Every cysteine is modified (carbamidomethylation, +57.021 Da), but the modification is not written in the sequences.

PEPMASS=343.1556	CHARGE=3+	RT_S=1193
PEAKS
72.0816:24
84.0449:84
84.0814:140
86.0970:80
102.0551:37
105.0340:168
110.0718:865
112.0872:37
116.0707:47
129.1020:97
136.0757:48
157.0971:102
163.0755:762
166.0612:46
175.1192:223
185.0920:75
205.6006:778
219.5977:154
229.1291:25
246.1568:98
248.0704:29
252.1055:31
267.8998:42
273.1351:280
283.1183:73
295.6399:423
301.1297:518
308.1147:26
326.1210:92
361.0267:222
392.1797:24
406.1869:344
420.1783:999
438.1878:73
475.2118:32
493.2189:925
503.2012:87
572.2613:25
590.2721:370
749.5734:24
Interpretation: HYHPSCAR (high, 99%)
Mods: only the fixed ones
Chemical formula: C43H62N16O12S
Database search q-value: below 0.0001
Order not fixed by the main ion series: H1-Y2
Identified fragments:
- y1, 175.1192
- y2, 246.1568
- y3, 406.1869
- y4, 493.2189
- y5, 590.2721
- y5++, 295.6399
- b2, 301.1297
- b3, 438.1878
- b3++, 219.5977
- y2-NH3, 229.1291
- y4-H2O, 475.2118
- y5-H2O, 572.2613
- b2-H2O, 283.1183
- b3-H2O, 420.1783
- a2, 273.1351
- int PS-CO, 157.0971
- int PS, 185.0920
- int SC, 248.0704
- Imm-H, 110.0718
- Imm-R-NH3, 112.0872
- Imm-Y, 136.0757

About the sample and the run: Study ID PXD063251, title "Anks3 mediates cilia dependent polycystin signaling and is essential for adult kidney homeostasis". Taxonomy: Mus musculus. Recorded for this sample: strain: Pkd1 flox/flox; Pax8rtTA; TetOCre; material: primary kidney cell culture; extract: anti-Anks3 immunoprecipitate, 75 kDa gel band. The proteins had been digested by trypsin. Acquisition instrument: Q Exactive Plus.